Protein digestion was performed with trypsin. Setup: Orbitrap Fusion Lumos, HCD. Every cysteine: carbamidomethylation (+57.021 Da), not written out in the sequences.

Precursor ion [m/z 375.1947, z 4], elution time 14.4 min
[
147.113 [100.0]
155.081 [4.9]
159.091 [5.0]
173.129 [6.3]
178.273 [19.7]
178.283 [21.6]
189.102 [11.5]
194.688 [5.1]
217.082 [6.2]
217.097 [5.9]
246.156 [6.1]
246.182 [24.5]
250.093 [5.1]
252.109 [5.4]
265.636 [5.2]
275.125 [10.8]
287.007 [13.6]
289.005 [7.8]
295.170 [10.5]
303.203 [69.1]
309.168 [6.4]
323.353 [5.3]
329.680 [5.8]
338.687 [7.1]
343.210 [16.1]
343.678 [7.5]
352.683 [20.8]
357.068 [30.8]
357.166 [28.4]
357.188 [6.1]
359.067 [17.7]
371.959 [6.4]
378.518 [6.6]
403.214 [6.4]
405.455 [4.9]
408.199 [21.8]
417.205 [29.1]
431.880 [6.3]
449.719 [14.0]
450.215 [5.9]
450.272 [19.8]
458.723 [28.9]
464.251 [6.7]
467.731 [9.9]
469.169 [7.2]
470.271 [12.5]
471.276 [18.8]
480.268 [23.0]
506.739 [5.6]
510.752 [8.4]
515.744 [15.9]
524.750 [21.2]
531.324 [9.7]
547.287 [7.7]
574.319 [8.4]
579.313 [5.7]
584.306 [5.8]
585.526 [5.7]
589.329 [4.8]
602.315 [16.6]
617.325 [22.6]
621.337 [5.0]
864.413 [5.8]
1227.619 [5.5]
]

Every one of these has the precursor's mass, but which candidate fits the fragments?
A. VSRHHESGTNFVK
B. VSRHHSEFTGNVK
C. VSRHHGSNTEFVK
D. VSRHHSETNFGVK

The answer is D, VSRHHSETNFGVK.

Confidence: 0.99
Ion assignments: [(147.113, "y1+"), (217.082, "SE internal"), (246.182, "y2+"), (275.125, "HH internal"), (303.203, "y3+"), (309.168, "b5++"), (343.210, "b3+"), (343.678, "b6-H2O++"), (352.683, "b6++"), (408.199, "b7-H2O++"), (417.205, "b7++"), (450.272, "y4+"), (458.723, "b8-H2O++"), (467.731, "b8++"), (480.268, "b4+"), (515.744, "b9-H2O++"), (524.750, "b9++"), (547.287, "y5-NH3+"), (589.329, "a5+"), (617.325, "b5+"), (864.413, "y8-NH3+")]